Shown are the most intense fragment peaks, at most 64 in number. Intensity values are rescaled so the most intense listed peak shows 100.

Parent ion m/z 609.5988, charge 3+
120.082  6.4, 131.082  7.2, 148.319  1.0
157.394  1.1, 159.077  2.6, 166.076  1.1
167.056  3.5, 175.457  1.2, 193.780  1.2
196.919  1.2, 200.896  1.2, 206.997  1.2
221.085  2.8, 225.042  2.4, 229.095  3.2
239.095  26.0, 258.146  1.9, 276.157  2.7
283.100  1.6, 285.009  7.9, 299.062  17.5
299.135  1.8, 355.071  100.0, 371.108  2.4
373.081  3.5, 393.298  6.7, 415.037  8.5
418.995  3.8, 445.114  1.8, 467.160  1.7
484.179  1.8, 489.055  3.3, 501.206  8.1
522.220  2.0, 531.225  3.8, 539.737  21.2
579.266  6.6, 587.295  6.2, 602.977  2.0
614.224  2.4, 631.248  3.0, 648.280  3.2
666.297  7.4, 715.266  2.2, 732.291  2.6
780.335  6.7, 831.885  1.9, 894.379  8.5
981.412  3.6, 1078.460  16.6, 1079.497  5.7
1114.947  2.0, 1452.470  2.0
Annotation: y10^2 at 539.737, y10 at 1078.460, y8 at 894.379, b5 at 501.206, y6 at 666.297, a2 at 131.082, y7 at 780.335, y5 at 579.266, immonium F at 120.082, y10-NH3^2 at 531.225, y9 at 981.412, b6 at 648.280, b6-NH3 at 631.248, y2 at 276.157, b2 at 159.077, b7-NH3 at 732.291, y2-H2O at 258.146, int(PSN) at 299.135, b5-NH3 at 484.179
Match: SANNNFTPSNNSSSEEK (confidence 0.99)
Error: +1.7 ppm
Explained intensity: 33%
Bonds covered: 10 of 16

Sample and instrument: Sampled organism(s): Homo sapiens. Tandem mass spectra were obtained by HCD.